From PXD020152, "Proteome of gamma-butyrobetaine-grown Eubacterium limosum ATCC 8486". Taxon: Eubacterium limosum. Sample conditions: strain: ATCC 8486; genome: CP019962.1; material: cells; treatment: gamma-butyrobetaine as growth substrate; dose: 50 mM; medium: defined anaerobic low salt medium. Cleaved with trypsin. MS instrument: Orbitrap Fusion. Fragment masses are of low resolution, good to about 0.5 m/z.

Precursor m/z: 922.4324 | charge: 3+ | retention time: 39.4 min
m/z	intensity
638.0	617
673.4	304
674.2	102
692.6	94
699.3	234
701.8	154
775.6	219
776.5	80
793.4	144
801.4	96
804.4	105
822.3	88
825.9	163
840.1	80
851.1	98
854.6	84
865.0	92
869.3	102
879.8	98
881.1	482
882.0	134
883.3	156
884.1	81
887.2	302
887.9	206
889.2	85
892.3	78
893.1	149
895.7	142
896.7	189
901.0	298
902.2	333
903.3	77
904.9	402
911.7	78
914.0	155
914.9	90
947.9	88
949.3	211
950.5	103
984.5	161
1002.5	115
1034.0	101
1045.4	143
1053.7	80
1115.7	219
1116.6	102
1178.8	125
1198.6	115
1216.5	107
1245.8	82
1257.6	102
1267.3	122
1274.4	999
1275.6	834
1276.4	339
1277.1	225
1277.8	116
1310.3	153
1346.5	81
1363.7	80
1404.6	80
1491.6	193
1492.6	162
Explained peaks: [(638.0, "y10^2+"), (673.4, "b12-18^2+"), (699.3, "b6"), (701.8, "y11^2+"), (775.6, "y12^2+"), (825.9, "y13^2+"), (947.9, "y15^2+"), (949.3, "y7"), (950.5, "y7 isotope"), (1002.5, "b9"), (1034.0, "y17^2+"), (1198.6, "b11-18"), (1216.5, "b11"), (1245.8, "b21^2+"), (1274.4, "y10"), (1275.6, "y10 isotope"), (1310.3, "b22^2+"), (1363.7, "b12"), (1491.6, "b13"), (1492.6, "b13 isotope")]
Peptide call: TIPQC[Carbamidomethyl]VTAMLTFQPEVDWEENEK
Confidence: very likely, 90%
Modifications: carbamidomethylation on C5
Formula: C121H185N29O41S2
Precursor mass error: +1.1 ppm
Intensity explained: 43%
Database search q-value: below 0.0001
Precursor neutral mass: 2764.275 Da
Residues whose order the peaks leave open: T1-V6, T7-A8, P14-V16, D17-N21